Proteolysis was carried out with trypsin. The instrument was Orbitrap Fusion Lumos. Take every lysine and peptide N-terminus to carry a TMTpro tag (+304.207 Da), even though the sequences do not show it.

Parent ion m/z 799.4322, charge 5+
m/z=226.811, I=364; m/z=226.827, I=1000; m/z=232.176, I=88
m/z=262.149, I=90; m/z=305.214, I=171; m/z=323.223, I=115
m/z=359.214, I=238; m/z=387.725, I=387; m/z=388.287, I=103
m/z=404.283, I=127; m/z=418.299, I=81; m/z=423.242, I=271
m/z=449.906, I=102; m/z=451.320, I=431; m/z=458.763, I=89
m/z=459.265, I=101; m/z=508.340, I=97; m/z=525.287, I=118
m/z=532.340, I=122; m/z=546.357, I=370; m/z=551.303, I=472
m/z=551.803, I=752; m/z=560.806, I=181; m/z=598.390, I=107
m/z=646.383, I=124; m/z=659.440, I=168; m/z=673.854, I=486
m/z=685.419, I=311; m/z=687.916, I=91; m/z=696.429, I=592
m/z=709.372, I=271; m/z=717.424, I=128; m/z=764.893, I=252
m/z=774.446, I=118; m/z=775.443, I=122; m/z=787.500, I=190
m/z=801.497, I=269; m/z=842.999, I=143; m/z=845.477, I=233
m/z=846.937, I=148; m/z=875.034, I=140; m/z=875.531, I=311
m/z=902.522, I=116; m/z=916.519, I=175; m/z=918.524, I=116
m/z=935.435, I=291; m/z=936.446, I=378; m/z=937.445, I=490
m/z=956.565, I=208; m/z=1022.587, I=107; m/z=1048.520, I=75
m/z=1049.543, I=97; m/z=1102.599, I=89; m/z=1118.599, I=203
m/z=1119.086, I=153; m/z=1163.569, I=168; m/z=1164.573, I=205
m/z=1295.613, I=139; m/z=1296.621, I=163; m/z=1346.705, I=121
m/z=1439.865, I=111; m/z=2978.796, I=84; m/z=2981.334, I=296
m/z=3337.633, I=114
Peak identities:
305.214	tag ion
404.283	b1
423.242	y4++
451.320	y1
525.287	y6++
546.357	b3
551.803	y7-H2O++
560.806	y7++
659.440	b4
673.854	y9++
709.372	y10++
764.893	y11-NH3++
787.500	b5
845.477	y4
846.937	y12++
1102.599	y7-H2O
1346.705	y9
Best hit: VAAIQNGKPIFYMTASFQAPEAGFEHQK (confidence 0.90)
Modified residues: only the fixed ones | Mass error: -4.9 ppm | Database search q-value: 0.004 | Precursor neutral mass: 3992.125 Da | Residues the ladder does not order: N6-S16, F17-Q18, P20-E21, G23-F24, E25-Q27